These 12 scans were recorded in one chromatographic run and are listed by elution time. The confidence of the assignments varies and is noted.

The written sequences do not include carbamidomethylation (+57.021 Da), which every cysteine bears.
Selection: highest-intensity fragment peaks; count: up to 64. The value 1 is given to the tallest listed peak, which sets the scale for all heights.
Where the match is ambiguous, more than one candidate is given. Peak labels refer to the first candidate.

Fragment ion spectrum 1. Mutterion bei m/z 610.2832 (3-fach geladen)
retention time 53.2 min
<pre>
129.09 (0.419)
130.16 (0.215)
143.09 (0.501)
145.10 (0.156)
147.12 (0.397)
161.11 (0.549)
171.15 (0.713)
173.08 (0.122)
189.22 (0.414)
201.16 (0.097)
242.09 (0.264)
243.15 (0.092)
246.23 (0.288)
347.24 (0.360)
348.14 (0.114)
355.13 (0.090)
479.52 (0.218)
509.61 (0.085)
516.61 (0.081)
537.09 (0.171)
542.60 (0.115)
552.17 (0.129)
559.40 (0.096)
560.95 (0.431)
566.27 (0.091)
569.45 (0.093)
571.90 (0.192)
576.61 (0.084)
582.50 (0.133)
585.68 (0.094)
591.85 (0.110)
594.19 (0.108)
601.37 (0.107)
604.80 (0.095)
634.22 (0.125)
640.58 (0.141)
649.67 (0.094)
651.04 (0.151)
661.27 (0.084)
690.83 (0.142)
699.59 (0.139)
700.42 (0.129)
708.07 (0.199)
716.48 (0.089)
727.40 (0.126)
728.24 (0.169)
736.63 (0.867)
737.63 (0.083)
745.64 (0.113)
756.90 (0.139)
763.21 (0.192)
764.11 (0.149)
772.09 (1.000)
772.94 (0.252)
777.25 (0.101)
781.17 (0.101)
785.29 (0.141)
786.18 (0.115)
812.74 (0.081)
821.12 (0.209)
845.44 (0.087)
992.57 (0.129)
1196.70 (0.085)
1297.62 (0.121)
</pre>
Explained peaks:
y1 +K: 147.12
y2 +V: 246.23
y3 +T: 347.24
y6 +NSI: 661.27
y10 2+: 585.68
y13 2+ +NNN: 756.90
y14 2+ +G: 785.29
y15 2+ +A: 821.12
b2 +ST: 189.22
y1-H2O: 129.09
y9-H3PO4 2+: 479.52
y10-H3PO4 2+: 537.09
y12-H3PO4 2+: 651.04
y13-H3PO4 2+: 708.07
y14-H3PO4 2+: 736.63
y15-H3PO4 2+: 772.09
b2-H2O: 171.15
b3-H2O: 242.09
a2: 161.11
Rank 1: STAGNNNDS[Phospho]RANSITVK (0.50); STAGNNNDSRANS[Phospho]ITVK (0.45)
Protein: Meiotic sister-chromatid recombination protein 3 (MSC3, Q05812) | Protein's organism: Saccharomyces cerevisiae

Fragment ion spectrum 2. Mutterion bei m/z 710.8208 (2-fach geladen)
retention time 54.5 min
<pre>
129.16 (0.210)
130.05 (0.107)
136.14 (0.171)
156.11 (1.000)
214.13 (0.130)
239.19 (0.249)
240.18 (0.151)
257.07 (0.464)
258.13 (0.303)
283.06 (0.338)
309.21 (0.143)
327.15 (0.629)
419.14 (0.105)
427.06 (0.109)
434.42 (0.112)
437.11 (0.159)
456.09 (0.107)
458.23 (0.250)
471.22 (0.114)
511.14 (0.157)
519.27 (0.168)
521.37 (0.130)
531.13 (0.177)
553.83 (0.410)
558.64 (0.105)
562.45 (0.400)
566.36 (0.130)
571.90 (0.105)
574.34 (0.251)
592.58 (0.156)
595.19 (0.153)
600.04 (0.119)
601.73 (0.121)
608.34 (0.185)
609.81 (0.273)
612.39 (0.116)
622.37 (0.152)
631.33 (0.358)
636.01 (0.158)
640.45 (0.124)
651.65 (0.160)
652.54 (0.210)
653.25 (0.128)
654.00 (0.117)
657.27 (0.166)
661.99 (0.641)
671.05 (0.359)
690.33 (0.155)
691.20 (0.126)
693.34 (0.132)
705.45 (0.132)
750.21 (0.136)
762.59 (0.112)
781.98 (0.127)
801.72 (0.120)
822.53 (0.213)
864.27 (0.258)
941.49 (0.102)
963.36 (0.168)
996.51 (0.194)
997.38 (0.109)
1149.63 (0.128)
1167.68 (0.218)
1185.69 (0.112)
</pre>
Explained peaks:
y1 +H: 156.11
y2 +T: 257.07
y4 +SN: 458.23
y6 +NV: 671.05
y9 +PID: 996.51
b6: 750.21
b7 +N: 864.27
b8 +V: 963.36
y6-H2O: 653.25
b3-H3PO4: 327.15
b11-H3PO4: 1167.68
a1: 129.16
precursor-H3PO4 2+: 661.99
y9 isotope: 997.38
Rank 1: RTS[Phospho]PIDNVSNTH (0.95)
Theoretical neutral mass: 1419.6144 Da | Cleavages seen: 6 of 11 | Protein: Mediator of RNA polymerase II transcription subunit 10 (NUT2, Q06213) | Protein's organism: Saccharomyces cerevisiae

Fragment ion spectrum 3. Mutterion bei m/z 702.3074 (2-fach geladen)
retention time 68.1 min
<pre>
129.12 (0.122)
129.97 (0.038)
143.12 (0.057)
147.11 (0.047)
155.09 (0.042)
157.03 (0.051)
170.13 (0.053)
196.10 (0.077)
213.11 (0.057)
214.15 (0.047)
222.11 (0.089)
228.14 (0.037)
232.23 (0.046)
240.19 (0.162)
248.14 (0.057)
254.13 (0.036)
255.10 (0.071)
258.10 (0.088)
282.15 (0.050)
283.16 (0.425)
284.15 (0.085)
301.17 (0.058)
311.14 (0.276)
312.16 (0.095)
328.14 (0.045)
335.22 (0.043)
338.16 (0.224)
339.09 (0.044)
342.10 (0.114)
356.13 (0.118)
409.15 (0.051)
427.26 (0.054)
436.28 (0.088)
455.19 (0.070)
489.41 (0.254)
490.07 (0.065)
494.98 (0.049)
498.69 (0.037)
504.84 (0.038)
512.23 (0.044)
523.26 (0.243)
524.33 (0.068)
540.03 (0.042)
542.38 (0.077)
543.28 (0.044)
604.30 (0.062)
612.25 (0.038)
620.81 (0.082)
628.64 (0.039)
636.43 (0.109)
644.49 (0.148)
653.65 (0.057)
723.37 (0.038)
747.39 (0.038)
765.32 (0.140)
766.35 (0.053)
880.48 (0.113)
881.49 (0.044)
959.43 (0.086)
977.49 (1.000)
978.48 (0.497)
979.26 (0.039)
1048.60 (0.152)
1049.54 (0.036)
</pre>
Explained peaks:
y1 +K: 147.11
y2 +T: 248.14
y3 +S: 335.22
y4 +T: 436.28
y5 +S: 523.26
y6 +I: 636.43
y7 +E: 765.32
y8 +D: 880.48
y9 +P: 977.49
y9 2+: 489.41
y10 +A: 1048.60
b2 +SS[Phospho]: 255.10
b3 +T: 356.13
b4 +A: 427.26
y1-H2O: 129.12
y7-H2O: 747.39
y9-H2O: 959.43
b2-H3PO4: 157.03
b3-H3PO4: 258.10
b3-H2O: 338.16
b4-H2O: 409.15
a3: 328.14
y7 isotope: 766.35
y9 isotope: 978.48
y10 isotope: 1049.54
Rank 1: SS[Phospho]TAPDEISTSTK (0.55); S[Phospho]STAPDEISTSTK (0.40)
Protein: Polyphosphatidylinositol phosphatase INP52 (INP52, P50942) | Protein's organism: Saccharomyces cerevisiae

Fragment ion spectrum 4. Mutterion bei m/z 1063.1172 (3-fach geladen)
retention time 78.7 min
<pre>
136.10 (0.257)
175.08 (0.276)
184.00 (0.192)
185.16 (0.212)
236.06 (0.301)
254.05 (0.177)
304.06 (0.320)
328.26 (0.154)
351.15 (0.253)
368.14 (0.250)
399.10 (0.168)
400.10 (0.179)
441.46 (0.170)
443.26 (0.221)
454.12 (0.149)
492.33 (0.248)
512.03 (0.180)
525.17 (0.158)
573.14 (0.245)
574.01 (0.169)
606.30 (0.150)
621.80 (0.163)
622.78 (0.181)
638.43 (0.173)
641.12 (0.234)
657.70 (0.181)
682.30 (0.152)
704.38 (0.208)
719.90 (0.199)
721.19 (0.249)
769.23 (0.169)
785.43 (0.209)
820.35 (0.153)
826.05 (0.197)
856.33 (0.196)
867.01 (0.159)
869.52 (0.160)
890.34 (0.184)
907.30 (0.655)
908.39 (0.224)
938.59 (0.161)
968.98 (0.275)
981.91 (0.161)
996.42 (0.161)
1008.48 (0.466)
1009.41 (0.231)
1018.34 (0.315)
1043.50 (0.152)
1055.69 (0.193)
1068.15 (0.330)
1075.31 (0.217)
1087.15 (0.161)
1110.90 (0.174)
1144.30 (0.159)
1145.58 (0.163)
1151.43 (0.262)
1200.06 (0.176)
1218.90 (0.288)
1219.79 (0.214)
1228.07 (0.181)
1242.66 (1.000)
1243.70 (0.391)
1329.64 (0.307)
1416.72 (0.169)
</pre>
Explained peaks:
y1 +R: 175.08
y2 +E: 304.06
y6: 820.35
y7 +S: 907.30
y8 +T: 1008.48
y9 +H: 1145.58
y10 +P: 1242.66
y10 2+: 621.80
y11 +S: 1329.64
y12 +S: 1416.72
y16 2+: 938.59
y17 2+ +S: 981.91
y20 2+ +SVA: 1110.90
b2 +SP: 185.16
y7-NH3: 890.34
b3-H2O: 254.05
b4-H2O: 368.14
b8-H3PO4: 769.23
y7 isotope: 908.39
y8 isotope: 1009.41
y10 isotope: 1243.70
Rank 1: SPSNSS[Phospho]LNTSVASSNEESSPHTSNCLEER (0.30); SPS[Phospho]NSSLNTSVASSNEESSPHTSNCLEER (0.25); SPSNS[Phospho]SLNTSVASSNEESSPHTSNCLEER (0.20); S[Phospho]PSNSSLNTSVASSNEESSPHTSNCLEER (0.10)
Protein: Increasing suppression factor 1 (ISF1, P32488) | Protein's organism: Saccharomyces cerevisiae

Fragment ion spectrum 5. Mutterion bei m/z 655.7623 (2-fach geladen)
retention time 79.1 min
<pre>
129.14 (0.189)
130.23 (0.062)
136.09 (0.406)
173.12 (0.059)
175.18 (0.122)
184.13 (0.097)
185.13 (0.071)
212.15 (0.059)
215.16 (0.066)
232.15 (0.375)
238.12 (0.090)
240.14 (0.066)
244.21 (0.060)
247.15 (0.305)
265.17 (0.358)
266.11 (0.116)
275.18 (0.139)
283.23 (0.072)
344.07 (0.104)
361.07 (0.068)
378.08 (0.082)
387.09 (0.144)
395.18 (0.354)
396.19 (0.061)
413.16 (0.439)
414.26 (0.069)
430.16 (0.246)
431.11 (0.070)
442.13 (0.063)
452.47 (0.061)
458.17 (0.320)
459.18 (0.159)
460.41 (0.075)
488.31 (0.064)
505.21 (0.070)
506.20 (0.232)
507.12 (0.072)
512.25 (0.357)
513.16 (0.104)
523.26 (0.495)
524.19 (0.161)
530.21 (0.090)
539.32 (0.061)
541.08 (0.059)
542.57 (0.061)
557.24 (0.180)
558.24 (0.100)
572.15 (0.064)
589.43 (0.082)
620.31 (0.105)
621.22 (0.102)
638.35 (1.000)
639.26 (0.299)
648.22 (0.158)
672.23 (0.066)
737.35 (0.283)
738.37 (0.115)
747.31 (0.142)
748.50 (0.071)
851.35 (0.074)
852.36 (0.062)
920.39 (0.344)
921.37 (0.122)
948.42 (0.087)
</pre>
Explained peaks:
y1 +R: 175.18
y2 +G: 232.15
y3 +Y: 395.18
y4 +Q: 523.26
y5 +D: 638.35
y6 +V: 737.35
y7 +N: 851.35
y2-NH3: 215.16
y4-H2O: 505.21
y4-NH3: 506.20
y5-H2O: 620.31
y8-H3PO4: 920.39
b2-H2O: 275.18
b3-H2O: 442.13
b4-NH3: 557.24
a2: 265.17
Imm-Y: 136.09
y3 isotope: 396.19
y4-NH3 isotope: 507.12
y4 isotope: 524.19
y5 isotope: 639.26
y6 isotope: 738.37
y8-H3PO4 isotope: 921.37
Rank 1: EYS[Phospho]NVDQYGR (0.98)
Theoretical neutral mass: 1309.4976 Da | Cleavages seen: 7 of 9 | Protein: Protein ECM3 (ECM3, Q99252) | Protein's organism: Saccharomyces cerevisiae

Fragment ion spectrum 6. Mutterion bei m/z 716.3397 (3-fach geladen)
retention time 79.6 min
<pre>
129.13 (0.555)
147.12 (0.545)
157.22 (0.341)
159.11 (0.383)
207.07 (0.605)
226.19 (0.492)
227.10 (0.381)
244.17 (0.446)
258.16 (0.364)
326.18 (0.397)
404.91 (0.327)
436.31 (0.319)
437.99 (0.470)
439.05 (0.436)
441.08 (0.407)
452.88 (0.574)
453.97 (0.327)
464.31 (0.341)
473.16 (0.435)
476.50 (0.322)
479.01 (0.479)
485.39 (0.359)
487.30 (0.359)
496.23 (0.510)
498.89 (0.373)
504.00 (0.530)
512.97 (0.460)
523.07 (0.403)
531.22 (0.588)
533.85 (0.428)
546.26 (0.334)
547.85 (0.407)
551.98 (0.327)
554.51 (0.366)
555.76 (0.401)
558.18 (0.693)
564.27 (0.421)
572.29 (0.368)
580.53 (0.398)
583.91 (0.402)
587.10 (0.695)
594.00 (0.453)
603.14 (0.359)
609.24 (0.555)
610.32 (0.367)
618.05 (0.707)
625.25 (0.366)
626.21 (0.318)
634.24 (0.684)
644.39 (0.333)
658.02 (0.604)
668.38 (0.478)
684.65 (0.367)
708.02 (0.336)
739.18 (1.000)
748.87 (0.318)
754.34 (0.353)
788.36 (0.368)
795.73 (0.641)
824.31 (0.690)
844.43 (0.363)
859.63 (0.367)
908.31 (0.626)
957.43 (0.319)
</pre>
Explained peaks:
y1 +K: 147.12
y5: 479.01
y8 +PTF: 824.31
y11 2+ +PAS[Phospho]: 580.53
y16 2+: 844.43
a2: 207.07
y17 2+ or b18-H3PO4 2+: 908.31
b18 2+ or y18 2+: 957.43
Rank 1: M[Oxidation]SPQLATSRPAS[Phospho]PTFSTGSK (0.75); M[Oxidation]SPQLATS[Phospho]RPASPTFSTGSK (0.05)
Protein: Serine/threonine-protein kinase KIN4 (KIN4, Q01919) | Protein's organism: Saccharomyces cerevisiae

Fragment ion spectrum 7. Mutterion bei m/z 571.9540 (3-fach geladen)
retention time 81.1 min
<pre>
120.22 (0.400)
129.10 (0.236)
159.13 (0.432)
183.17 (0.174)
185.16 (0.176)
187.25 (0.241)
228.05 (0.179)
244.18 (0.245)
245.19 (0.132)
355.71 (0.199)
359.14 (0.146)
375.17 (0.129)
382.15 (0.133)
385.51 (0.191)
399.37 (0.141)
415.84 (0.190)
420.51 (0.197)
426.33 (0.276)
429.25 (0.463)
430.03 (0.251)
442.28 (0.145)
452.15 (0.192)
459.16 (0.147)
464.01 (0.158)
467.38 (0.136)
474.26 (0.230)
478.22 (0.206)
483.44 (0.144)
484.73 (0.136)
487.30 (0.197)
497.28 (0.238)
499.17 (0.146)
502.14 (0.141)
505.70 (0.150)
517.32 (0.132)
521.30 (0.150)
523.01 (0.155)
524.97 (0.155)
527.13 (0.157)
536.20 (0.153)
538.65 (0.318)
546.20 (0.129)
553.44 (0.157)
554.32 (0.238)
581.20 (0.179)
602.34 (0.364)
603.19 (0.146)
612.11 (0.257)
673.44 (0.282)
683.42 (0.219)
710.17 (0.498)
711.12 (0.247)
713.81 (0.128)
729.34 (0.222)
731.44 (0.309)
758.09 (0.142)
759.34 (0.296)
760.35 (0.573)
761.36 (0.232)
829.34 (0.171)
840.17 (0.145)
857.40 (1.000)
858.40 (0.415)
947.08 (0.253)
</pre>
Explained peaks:
y4: 487.30
y5 +D: 602.34
y6 +A: 673.44
y7 +S: 760.35
b5: 581.20
b6 +E: 710.17
b6 2+: 355.71
b9 2+ +FPS: 521.30
b7-H3PO4: 759.34
a1 or y1-H2O: 129.10
y8 2+ or b7 2+: 429.25
y8 or b7: 857.40
Imm-F: 120.22
y5 isotope: 603.19
b6 isotope: 711.12
y7 isotope: 761.36
Rank 1: RS[Phospho]SIGEFPSADALRK (0.55); RSS[Phospho]IGEFPSADALRK (0.45)
Protein: Protein ARG5,6, mitochondrial (ARG5,6, Q01217) | Protein's organism: Saccharomyces cerevisiae

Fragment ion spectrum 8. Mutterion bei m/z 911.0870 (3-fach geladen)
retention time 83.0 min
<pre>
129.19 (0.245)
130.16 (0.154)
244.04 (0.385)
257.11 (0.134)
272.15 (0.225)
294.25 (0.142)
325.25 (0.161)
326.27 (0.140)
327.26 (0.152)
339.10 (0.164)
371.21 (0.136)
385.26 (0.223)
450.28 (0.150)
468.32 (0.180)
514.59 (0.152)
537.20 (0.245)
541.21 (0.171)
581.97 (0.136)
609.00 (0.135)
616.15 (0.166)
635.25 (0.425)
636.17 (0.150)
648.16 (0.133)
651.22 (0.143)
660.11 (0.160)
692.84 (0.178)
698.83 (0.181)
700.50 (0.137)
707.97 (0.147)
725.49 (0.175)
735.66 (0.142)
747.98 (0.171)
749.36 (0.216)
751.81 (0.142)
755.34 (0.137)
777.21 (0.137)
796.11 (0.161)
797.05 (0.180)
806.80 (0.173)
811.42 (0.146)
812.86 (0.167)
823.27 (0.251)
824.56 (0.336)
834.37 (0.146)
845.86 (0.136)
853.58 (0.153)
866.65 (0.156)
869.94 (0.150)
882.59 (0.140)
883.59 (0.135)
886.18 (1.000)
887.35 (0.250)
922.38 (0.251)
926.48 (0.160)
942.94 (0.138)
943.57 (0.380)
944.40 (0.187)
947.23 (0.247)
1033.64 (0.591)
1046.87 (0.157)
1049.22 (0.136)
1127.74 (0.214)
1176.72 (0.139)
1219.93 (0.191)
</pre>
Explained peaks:
y2 +PK: 244.04
y5 +PLT[Phospho]: 635.25
y7 +ST: 823.27
y8 +V: 922.38
y20 2+: 1046.87
b2 +KQ: 257.11
b3 +Q: 385.26
b7: 755.34
b9 +ST: 943.57
b17 2+: 869.94
b21 2+: 1049.22
y3-H3PO4: 327.26
y5-H3PO4: 537.20
y8-H3PO4: 824.56
b2 2+ or y1-H2O: 129.19
y14-H3PO4 2+ or y7-H3PO4: 725.49
y17-H2O 2+ or y17-NH3 2+: 886.18
y5 isotope: 636.17
b9 isotope: 944.40
Rank 1: KQQPTGDSTPSGTATNS[Phospho]AVSTPLT[Phospho]PK (0.40); KQQPTGDSTPSGTAT[Phospho]NSAVSTPLT[Phospho]PK (0.25); KQQPTGDSTPSGT[Phospho]ATNSAVSTPLT[Phospho]PK (0.15); KQQPTGDSTPS[Phospho]GTATNSAVSTPLT[Phospho]PK (0.15)
Protein: CCR4-Not complex 3'-5'-exoribonuclease subunit Ccr4 (CCR4, P31384) | Protein's organism: Saccharomyces cerevisiae

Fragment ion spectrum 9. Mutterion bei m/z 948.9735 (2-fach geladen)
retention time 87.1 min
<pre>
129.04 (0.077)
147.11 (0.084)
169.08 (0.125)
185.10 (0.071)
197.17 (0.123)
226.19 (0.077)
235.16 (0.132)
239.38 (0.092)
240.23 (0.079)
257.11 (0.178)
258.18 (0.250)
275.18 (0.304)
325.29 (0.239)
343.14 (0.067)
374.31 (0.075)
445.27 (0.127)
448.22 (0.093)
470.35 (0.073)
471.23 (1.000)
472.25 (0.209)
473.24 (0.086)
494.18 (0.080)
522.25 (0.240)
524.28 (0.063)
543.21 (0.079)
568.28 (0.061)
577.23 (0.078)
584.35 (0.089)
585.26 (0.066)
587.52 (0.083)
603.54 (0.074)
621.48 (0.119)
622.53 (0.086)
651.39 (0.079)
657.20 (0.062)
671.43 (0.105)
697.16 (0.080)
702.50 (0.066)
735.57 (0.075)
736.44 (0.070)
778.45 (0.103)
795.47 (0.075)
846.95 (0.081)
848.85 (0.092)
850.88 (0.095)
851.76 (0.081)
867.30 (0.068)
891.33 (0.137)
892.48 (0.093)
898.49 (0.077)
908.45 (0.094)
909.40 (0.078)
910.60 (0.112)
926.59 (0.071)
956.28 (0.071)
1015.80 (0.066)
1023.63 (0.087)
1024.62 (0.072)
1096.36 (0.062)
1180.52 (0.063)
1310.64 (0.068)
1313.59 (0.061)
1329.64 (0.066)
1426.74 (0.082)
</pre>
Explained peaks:
y1 +K: 147.11
y2 +Q: 275.18
y3 +V: 374.31
y4 +P: 471.23
y5 +I: 584.35
y8 +PNL: 908.45
b5: 522.25
b6 +V: 621.48
b12: 1313.59
b13 +I: 1426.74
y1-H2O: 129.04
y2-H2O: 257.11
y2-NH3: 258.18
b9-H3PO4: 891.33
a5: 494.18
y4 isotope: 472.25
b9-H3PO4 isotope: 892.48
Rank 1: SAEPHVNSS[Phospho]PNLIPVQK (0.70); SAEPHVNS[Phospho]SPNLIPVQK (0.25)
Protein: RNA-binding protein VTS1 (VTS1, Q08831) | Protein's organism: Saccharomyces cerevisiae

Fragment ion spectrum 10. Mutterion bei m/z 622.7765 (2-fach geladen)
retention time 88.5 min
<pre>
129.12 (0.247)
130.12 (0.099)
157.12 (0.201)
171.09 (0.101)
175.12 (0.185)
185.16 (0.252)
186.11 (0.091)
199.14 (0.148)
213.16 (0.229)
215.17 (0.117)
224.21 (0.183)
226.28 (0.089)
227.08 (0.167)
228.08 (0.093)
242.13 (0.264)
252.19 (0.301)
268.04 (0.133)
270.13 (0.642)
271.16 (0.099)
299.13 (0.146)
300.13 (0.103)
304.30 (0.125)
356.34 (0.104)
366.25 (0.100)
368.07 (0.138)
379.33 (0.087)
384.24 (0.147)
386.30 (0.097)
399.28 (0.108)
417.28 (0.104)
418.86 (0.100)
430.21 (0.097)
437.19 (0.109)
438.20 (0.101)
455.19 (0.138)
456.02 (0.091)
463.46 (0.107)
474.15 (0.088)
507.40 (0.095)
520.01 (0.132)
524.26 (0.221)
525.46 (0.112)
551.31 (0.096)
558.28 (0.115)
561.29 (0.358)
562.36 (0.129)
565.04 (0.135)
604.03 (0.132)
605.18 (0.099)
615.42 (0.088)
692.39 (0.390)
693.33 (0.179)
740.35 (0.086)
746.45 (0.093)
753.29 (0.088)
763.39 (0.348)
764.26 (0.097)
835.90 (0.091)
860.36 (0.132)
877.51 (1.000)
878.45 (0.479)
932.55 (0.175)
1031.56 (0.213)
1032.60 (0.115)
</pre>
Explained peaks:
y1 +R: 175.12
y2 +E: 304.30
y4 +AV: 474.15
y5 +S: 561.29
y6 +M: 692.39
y7 +A: 763.39
y8 +N: 877.51
b3 +S[Phospho]SI: 368.07
y8-NH3: 860.36
b3-H3PO4: 270.13
b4-H3PO4: 384.24
b5-H3PO4: 455.19
b7-H2O: 753.29
a2: 227.08
y1-H2O or b2-H3PO4: 157.12
y5 isotope: 562.36
y6 isotope: 693.33
y7 isotope: 764.26
y8 isotope: 878.45
Rank 1: S[Phospho]SINAMSAVER (0.55); SS[Phospho]INAMSAVER (0.45)
Protein: Protein GIS4 (GIS4, Q04233) | Protein's organism: Saccharomyces cerevisiae

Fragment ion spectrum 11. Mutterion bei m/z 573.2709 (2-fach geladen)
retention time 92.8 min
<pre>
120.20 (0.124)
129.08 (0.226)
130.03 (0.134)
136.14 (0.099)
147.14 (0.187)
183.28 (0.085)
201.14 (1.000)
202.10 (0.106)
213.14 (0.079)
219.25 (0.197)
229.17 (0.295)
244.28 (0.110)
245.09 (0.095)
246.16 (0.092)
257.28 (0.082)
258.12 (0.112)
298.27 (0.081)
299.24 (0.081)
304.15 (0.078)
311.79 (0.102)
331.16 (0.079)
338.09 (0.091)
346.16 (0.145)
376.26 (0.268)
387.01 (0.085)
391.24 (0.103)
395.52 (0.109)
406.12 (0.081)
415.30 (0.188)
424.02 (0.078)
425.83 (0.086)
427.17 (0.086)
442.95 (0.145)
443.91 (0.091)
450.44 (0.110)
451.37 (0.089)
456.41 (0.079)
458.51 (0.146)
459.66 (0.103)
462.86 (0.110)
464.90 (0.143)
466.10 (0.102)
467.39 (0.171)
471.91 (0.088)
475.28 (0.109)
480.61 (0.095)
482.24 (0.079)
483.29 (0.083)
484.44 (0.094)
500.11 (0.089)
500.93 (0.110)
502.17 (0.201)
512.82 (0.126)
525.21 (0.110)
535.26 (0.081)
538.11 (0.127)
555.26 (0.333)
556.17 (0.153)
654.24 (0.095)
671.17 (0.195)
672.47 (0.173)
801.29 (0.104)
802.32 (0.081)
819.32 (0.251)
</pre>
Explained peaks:
y1 +K: 147.14
y3 +AQ: 346.16
y6 +ASS[Phospho]: 671.17
b2 +DI: 229.17
b3 +F: 376.26
b4 +V: 475.28
y1-H2O: 129.08
y2-NH3: 258.12
y4-H3PO4: 415.30
y5-H3PO4: 502.17
y7-H3PO4: 672.47
y8-H3PO4: 819.32
a2: 201.14
Imm-F: 120.20
Rank 1: DIFVASS[Phospho]AQK (0.50); DIFVAS[Phospho]SAQK (0.50)
Protein: Tricalbin-3 (TCB3, Q03640) | Protein's organism: Saccharomyces cerevisiae

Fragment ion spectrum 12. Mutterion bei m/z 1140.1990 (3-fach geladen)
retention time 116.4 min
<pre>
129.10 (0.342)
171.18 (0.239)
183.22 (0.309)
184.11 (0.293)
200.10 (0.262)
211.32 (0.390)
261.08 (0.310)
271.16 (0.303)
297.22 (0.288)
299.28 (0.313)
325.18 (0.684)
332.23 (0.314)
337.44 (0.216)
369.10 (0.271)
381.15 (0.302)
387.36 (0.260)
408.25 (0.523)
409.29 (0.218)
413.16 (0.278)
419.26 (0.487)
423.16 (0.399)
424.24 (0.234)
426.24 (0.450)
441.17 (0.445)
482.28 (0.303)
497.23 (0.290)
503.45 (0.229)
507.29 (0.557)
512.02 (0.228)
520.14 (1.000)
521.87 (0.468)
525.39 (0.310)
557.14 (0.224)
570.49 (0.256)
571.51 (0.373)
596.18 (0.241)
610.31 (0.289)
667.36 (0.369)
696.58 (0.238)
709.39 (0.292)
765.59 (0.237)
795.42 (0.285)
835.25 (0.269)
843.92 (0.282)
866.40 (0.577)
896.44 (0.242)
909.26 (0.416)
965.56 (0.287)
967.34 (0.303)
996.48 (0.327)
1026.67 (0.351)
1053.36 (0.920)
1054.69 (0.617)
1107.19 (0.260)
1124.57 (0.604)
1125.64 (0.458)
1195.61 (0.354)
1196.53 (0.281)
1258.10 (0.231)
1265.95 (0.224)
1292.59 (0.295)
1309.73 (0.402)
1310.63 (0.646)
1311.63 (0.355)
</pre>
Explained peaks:
y2 +NK: 261.08
y3 +A: 332.23
y4 +S: 419.26
y6 +FT: 667.36
y7 +Q: 795.42
y9 +SN: 996.48
y11 +AG: 1124.57
y12 +A: 1195.61
y13 +N: 1309.73
b3 +S[Phospho]NS: 369.10
b5 +ST: 557.14
y1-H2O: 129.10
y13-NH3: 1292.59
b3-H3PO4: 271.16
y11 isotope: 1125.64
y12 isotope: 1196.53
Rank 1: S[Phospho]NSSTPLNTVISTNNNSANINAAGSNQFTSANK (0.40); SNS[Phospho]STPLNTVISTNNNSANINAAGSNQFTSANK (0.25); SNSST[Phospho]PLNTVISTNNNSANINAAGSNQFTSANK (0.15); SNSS[Phospho]TPLNTVISTNNNSANINAAGSNQFTSANK (0.05)
Protein: Transcriptional regulator MIT1 (MIT1, P40002) | Protein's organism: Saccharomyces cerevisiae

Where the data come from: Species of origin: Saccharomyces cerevisiae. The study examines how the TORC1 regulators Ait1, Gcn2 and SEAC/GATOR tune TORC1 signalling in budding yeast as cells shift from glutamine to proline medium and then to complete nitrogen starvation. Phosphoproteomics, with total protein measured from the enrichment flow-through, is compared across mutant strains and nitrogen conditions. Digestion protease: trypsin. Spectrometer: Orbitrap Fusion Lumos. Fragments were measured at unit resolution, so match them within 0.5 m/z.